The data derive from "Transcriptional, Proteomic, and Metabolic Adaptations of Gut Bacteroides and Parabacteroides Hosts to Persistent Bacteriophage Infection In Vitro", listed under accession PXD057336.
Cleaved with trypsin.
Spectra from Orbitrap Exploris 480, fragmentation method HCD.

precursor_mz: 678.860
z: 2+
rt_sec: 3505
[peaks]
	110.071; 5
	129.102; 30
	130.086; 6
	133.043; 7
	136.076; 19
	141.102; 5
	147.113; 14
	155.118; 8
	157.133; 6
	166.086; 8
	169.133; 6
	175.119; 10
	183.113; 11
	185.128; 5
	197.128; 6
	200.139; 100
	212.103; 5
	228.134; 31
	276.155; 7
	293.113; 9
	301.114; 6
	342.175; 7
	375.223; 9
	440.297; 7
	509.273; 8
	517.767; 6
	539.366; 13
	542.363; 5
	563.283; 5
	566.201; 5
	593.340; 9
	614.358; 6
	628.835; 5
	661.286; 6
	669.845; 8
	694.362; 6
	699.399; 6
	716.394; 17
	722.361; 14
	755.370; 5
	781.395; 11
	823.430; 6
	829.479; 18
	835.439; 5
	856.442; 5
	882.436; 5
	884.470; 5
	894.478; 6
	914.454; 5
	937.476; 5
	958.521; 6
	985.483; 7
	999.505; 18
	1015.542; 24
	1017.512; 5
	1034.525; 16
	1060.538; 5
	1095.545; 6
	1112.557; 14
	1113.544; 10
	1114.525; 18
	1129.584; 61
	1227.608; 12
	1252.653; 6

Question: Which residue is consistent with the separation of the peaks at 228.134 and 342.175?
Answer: Gap: 114.041 | Match: asparagine (N) | Residue mass: 114.043

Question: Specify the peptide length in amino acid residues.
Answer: The peptide has 12 residues.

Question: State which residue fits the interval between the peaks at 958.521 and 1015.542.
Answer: The interval measures 57.021 and matches glycine (G), residue mass 57.021.

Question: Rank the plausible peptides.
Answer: NINGEINNIVEK, 0.99

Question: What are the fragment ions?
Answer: [(200.139, "a2"), (1129.584, "y10"), (228.134, "b2"), (129.102, "y1-H2O"), (1015.542, "y9"), (829.479, "y7"), (716.394, "y6"), (147.113, "y1"), (1112.557, "y10-NH3"), (375.223, "y3"), (342.175, "b3"), (276.155, "y2"), (301.114, "internal-NGE"), (130.086, "y1-NH3"), (958.521, "y8"), (755.370, "b7")]

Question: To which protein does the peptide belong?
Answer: Prolyl tripeptidyl peptidase (ptpA_2, A0A6N2WFJ8, Bacteroides intestinalis), residues 177 to 188; it is shared, with other genes numbering 6.

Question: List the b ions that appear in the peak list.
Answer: b2, b3 and b7.